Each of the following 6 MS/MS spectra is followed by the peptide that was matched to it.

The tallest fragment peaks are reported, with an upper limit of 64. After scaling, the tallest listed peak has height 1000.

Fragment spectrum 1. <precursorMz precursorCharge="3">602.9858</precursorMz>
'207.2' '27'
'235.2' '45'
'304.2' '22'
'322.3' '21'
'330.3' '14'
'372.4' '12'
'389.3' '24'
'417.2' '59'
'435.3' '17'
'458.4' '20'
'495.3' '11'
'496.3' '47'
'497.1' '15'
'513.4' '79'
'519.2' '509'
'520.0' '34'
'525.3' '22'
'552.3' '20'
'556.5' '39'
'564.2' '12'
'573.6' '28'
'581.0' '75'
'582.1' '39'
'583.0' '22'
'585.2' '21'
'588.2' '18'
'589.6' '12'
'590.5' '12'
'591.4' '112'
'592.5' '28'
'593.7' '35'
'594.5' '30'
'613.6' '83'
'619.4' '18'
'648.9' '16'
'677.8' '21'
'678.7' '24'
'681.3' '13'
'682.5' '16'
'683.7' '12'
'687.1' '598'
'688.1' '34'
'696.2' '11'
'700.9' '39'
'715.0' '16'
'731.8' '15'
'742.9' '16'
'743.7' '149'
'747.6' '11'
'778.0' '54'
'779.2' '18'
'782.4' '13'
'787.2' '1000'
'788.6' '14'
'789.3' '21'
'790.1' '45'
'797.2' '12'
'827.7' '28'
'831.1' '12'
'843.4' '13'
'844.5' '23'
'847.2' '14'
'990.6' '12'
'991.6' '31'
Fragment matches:
a2+: 207.2
b2+: 235.2
b3+: 322.3
b4-H2O+: 417.2
y14-H2O+++: 519.2
y10++: 556.5
y11++: 613.6
y12++: 687.1
y13++: 743.7
y14++: 787.2
Possible sequences:
1) AYSIFNSDNIATLIHK	fairly confident, 90%

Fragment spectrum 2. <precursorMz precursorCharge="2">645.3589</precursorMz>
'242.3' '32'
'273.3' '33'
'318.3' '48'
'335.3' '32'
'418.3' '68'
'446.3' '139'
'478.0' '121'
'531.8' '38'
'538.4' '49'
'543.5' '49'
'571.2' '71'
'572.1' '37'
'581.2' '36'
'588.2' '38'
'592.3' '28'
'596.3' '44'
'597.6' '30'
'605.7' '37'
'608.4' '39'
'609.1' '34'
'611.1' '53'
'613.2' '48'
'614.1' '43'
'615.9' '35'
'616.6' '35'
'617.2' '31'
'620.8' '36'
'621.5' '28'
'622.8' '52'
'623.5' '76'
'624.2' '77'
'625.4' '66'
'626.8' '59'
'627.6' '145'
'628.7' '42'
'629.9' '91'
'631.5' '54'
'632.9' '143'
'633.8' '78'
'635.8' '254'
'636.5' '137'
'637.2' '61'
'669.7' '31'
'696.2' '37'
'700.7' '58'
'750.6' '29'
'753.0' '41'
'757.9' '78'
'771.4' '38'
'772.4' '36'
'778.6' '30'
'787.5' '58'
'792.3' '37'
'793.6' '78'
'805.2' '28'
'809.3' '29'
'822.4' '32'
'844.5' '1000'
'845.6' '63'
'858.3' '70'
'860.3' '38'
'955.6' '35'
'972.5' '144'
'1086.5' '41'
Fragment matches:
b3+: 318.3
b4+: 446.3
y9-H2O++: 478.0
parent-H2O++: 636.5
b7+: 771.4
y8+: 844.5
y8+ M+1: 845.6
y9+: 972.5
b10+: 1086.5
Possible sequences:
1) FGIQPDLTTLGK	confident, 99%

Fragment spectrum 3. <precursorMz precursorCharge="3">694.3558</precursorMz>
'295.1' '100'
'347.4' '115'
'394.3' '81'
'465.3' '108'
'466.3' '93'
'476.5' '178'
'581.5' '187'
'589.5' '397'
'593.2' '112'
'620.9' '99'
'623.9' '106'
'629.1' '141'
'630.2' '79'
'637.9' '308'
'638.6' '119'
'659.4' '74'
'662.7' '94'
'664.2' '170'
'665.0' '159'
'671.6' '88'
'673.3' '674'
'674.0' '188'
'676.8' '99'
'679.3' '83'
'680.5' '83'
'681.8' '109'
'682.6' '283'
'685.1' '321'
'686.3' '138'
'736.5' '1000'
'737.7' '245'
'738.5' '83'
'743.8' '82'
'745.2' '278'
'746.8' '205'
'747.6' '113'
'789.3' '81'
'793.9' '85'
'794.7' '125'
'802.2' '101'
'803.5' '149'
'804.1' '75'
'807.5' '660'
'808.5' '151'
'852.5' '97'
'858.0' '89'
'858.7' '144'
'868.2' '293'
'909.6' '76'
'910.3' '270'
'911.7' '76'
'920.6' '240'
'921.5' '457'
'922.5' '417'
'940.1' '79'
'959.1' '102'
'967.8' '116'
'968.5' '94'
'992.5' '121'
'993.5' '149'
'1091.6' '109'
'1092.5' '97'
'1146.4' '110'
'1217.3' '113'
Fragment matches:
y3+: 347.4
y4+: 476.5
b10++: 581.5
y5+: 589.5
b5+: 593.2
b11++: 637.9
b12++ or b6-NH3+: 673.3
y6+: 736.5
y6+ M+1: 737.7
y13++: 745.2
b13++: 746.8
b7+: 789.3
y14++: 802.2
b14++: 803.5
y7+: 807.5
y7+ M+1: 808.5
y15++: 852.5
b15++: 868.2
y16++: 910.3
b16++: 911.7
y8+: 920.6
y17++: 967.8
Possible sequences:
1) FDDTNPVKEDLAFIESIK	confident, 99%

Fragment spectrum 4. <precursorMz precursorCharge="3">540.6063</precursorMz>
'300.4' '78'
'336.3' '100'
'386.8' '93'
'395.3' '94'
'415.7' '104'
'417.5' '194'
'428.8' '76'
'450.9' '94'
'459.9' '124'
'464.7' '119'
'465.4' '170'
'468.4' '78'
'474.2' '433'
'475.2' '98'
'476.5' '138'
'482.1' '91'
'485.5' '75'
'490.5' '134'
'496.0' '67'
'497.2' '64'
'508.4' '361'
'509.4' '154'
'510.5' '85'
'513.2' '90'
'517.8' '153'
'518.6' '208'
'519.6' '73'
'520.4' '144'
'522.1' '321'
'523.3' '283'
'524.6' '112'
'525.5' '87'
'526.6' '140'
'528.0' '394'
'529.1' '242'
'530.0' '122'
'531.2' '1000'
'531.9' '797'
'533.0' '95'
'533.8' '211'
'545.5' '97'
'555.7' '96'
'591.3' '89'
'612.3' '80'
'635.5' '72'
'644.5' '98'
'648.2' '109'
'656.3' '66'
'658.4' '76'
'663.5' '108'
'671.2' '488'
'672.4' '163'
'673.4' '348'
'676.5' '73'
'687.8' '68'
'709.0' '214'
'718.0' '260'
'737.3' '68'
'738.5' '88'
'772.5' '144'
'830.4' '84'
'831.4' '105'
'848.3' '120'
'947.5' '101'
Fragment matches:
y7++: 386.8
b10++: 474.2
y10++: 508.4
y5+: 545.5
y13-H2O++: 635.5
y13++: 644.5
y6-NH3+: 656.3
y6+: 673.4
b14++: 687.8
y14++: 718.0
b15++: 737.3
y7+: 772.5
b9+: 848.3
b10+: 947.5
Possible sequences:
1) NAFGNTGSVVQPSDVK	fairly confident, 90%

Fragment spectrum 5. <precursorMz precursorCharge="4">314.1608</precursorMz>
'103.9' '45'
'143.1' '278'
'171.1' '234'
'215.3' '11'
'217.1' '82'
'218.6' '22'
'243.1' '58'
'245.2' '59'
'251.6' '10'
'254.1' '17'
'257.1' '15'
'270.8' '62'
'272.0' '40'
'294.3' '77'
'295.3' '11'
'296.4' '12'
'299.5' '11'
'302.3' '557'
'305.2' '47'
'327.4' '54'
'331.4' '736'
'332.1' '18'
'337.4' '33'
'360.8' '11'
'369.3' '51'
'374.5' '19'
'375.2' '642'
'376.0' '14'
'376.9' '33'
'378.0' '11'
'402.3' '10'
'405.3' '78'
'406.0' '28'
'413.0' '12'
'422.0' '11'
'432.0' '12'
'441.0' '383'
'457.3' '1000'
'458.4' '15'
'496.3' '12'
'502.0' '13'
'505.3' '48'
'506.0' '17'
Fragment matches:
a2+: 217.1
b2+: 245.2
y5++: 327.4
y3+: 369.3
y10+++: 375.2
y6++: 376.9
y7++: 405.3
y8++: 441.0
y9++: 505.3
Possible sequences:
1) MLEAGVHFGHR	fairly confident, 95%

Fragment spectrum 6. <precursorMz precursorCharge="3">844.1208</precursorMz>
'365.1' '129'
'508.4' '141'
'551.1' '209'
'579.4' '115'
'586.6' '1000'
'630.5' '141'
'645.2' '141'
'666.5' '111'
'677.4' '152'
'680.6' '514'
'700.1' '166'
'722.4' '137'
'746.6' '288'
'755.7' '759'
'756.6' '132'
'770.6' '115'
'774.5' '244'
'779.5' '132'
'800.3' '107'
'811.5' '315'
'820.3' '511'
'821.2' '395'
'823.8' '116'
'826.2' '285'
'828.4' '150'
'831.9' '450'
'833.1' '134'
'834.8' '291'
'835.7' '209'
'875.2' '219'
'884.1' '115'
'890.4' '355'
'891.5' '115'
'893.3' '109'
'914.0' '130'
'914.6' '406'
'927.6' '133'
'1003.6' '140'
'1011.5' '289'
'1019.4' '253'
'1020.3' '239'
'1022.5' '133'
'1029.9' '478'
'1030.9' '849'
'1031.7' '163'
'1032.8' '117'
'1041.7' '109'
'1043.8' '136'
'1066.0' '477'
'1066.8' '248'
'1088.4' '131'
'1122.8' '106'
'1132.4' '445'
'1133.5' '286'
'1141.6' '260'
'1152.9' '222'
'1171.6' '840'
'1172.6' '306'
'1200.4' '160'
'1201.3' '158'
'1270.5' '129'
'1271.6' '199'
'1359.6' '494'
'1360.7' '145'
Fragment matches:
y11++: 586.6
y6+: 677.4
b12++: 680.6
y13++: 700.1
y16++: 828.4
b7+: 875.2
y17-H2O++: 884.1
y8+: 890.4
y8+ M+1: 891.5
b17++: 927.6
b9+: 1019.4
y19++: 1022.5
b10+: 1132.4
b10+ M+1: 1133.5
y11+: 1171.6
y11+ M+1: 1172.6
y12+: 1270.5
b12+: 1359.6
b12+ M+1: 1360.7
Possible sequences:
1) LLEMMQEGSLKVPAINVNDSITK	fairly confident, 90%

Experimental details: Species listed for the study: Bathymodiolus thermophilus and Bathymodiolus azoricus. The sample was digested using trypsin. Fragment tolerance: 0.5 m/z.